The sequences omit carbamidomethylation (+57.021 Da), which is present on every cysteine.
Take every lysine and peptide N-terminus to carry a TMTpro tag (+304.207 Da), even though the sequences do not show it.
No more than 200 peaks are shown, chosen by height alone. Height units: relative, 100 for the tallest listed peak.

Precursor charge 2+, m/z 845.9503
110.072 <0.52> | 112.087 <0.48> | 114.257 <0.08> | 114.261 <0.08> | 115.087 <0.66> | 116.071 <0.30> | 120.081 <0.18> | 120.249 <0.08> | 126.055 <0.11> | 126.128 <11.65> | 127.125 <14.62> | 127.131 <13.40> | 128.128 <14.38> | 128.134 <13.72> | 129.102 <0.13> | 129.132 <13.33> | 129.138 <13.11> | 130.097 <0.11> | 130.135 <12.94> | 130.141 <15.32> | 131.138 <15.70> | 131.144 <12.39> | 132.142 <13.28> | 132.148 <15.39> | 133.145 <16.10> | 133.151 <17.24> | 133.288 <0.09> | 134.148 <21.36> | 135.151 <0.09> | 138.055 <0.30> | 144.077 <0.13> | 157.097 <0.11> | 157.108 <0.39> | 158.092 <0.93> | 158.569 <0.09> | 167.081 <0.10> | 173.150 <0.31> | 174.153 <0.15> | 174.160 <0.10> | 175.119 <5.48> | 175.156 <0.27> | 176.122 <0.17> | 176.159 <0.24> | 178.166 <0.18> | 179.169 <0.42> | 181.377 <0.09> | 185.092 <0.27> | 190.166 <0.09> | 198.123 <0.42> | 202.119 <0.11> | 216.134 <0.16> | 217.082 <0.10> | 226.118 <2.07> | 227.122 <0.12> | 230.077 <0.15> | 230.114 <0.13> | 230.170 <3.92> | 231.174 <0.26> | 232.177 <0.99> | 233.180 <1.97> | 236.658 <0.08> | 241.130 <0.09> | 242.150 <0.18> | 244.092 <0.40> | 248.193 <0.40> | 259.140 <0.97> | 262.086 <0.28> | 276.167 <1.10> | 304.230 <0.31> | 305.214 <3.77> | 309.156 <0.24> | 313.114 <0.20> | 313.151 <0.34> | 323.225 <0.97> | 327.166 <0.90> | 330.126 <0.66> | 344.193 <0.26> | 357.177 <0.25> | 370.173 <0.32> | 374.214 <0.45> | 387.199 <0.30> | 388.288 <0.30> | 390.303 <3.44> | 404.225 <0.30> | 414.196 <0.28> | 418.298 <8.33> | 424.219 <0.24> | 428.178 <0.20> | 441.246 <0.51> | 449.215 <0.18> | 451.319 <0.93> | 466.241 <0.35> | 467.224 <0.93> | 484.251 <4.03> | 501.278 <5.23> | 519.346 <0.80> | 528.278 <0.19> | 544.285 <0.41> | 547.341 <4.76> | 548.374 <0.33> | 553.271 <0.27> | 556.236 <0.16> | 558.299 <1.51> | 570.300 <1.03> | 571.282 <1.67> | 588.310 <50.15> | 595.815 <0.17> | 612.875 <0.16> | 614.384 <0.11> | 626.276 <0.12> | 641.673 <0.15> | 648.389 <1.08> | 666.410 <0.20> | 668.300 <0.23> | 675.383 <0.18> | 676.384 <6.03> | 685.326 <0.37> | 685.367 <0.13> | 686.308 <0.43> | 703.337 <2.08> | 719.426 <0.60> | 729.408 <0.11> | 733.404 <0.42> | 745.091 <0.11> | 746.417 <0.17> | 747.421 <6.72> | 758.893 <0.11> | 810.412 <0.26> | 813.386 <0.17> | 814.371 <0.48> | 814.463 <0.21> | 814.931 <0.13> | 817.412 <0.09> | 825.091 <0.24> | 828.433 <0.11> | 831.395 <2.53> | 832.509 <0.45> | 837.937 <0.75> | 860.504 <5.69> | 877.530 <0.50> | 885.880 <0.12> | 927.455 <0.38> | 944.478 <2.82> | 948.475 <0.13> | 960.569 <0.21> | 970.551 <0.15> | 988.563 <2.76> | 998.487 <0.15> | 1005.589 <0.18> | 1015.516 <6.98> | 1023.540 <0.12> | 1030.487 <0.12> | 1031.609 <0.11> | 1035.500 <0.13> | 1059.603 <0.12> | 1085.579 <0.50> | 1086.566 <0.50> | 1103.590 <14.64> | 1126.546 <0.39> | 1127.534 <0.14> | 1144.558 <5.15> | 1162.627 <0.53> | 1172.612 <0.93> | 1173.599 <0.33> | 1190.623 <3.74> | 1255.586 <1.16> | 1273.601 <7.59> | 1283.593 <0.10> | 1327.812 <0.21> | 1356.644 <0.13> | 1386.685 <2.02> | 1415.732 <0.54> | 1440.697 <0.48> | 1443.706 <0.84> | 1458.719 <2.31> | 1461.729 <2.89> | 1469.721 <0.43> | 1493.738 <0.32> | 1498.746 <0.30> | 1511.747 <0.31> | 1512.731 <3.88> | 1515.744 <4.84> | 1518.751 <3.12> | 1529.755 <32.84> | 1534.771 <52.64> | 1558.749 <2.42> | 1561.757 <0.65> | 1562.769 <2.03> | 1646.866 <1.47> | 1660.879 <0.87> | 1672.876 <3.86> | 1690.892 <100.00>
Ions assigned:
| m/z | ion |
|---|---|
| 1690.892 | prec |
| 588.310 | y5 |
| 134.148 | reporter |
| 133.151 | reporter |
| 133.145 | reporter |
| 131.138 | reporter |
| 132.148 | reporter |
| 130.141 | reporter |
| 1103.590 | b7 |
| 127.125 | reporter |
| 128.128 | reporter |
| 128.134 | reporter |
| 127.131 | reporter |
| 129.132 | reporter |
| 132.142 | reporter |
| 129.138 | reporter |
| 130.135 | reporter |
| 131.144 | reporter |
| 126.128 | reporter |
| 418.298 | b1 |
| 1273.601 | y11 |
| 1015.516 | y9 |
| 747.421 | b4 |
| 676.384 | b3 |
| 860.504 | b5 |
| 175.119 | y1 |
| 501.278 | y4 |
| 1144.558 | y10 |
| 547.341 | b2 |
| 484.251 | y4-NH3 |
| 305.214 | tag ion |
| 1190.623 | b8 |
| 390.303 | a1 |
| 944.478 | y8 |
| 988.563 | b6 |
| 831.395 | y7 |
| 703.337 | y6 |
| 226.118 | internal PQ |
| 571.282 | y5-NH3 |
| 1255.586 | y11-H2O |
| 276.167 | y2 |
| 648.389 | a3 |
| 570.300 | y5-H2O |
| 259.140 | y2-NH3 |
| 158.092 | y1-NH3 |
| 1172.612 | b8-H2O |
| 327.166 | internal PQT |
| 519.346 | a2 |
| 719.426 | a4 |
| 1415.732 | b10 |
| 1162.627 | a8 |
| 1086.566 | b7-NH3 |
| 1085.579 | b7-H2O |
| 814.371 | y7-NH3 |
| 112.087 | immonium R-NH3 |
| 832.509 | a5 |
| 686.308 | y6-NH3 |
| 198.123 | internal PQ-CO |
| 244.092 | internal QD |
| 157.108 | y1-H2O |
| 1126.546 | y10-H2O |
| 927.455 | y8-NH3 |
| 685.326 | y6-H2O |
| 313.151 | internal SPQ |
| 1173.599 | b8-NH3 |
| 404.225 | y3 |
| 387.199 | y3-NH3 |
| 414.196 | internal SPQT |
| 185.092 | internal SP |
| 357.177 | internal LQD |
| 309.156 | internal PQT-H2O |
| 960.569 | a6 |
| 428.178 | internal QDSP |
| 242.150 | internal LQ |
| 176.122 | y1 isotope |
| 813.386 | y7-H2O |
| 998.487 | y9-NH3 |
| 970.551 | b6-H2O |
| 1127.534 | y10-NH3 |
| 230.114 | internal QT |
| 227.122 | internal PQ isotope |
| 729.408 | b4-H2O |
| 202.119 | internal QT-CO |
| 157.097 | internal SP-CO |
| 167.081 | internal SP-H2O |
| 135.151 | reporter |
Likeliest peptide: LEEALQDSPQTR (prob. 0.99)
Calculated mass: 1689.8858 Da; Matched intensity: 78%; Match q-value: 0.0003; Source protein: DCC-interacting protein 13-beta (APPL2, A0A9F2NQ35); Order not fixed by the main ion series: none

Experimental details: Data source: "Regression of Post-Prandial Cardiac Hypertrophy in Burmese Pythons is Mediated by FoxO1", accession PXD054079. The sample under study is from Python bivittatus. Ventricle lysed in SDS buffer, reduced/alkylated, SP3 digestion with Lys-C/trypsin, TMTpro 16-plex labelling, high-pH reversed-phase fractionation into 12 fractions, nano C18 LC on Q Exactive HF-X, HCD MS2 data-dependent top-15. Sample details: material: heart ventricle tissue; mixed: pooled feeding timepoints (TMT multiplex). The proteins were cleaved with trypsin. Mass spectrometer: Q Exactive HF-X. Fragment peaks have been charge-reduced to 1+ wherever their charge could be determined.